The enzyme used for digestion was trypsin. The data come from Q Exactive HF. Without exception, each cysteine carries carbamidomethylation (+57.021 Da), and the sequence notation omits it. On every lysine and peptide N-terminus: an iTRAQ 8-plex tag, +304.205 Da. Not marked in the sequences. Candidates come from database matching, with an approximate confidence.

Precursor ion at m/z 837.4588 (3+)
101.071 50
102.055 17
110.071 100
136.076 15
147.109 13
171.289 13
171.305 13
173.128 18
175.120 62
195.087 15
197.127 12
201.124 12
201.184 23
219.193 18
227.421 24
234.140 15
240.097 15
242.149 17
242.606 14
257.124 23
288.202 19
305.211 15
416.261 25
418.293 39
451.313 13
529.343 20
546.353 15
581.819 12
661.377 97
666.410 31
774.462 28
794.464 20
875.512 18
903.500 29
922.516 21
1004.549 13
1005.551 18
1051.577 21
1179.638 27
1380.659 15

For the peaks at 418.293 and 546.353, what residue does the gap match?
The distance between the peaks is 128.060, which fits the residue mass of glutamine (Q), 128.059.

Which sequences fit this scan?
{"LQDLETSLQQQQQHLQLR": "99%"}

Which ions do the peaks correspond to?
110.071 → H immonium
661.377 → b3
175.120 → y1
101.071 → Q immonium
418.293 → b1
666.410 → y5
903.500 → b5
774.462 → b4
416.261 → y3
257.124 → int. QQ
922.516 → y7
529.343 → y4
794.464 → y6
288.202 → y2
875.512 → a5
173.128 → int. SL-CO
102.055 → E immonium
242.149 → int. LQ
305.211 → tag ion
546.353 → b2
1004.549 → b6
201.124 → int. SL

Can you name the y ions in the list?
y1, y2, y3, y4, y5, y6 and y7.

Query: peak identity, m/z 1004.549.
The peak at m/z 1004.549 is b6: the first 6 residues (LQDLET), charge 1+.

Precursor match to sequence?
The m/z should be 837.4591 in theory, so the error is -0.4 ppm.

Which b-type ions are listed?
b1, b2, b3, b4, b5 and b6.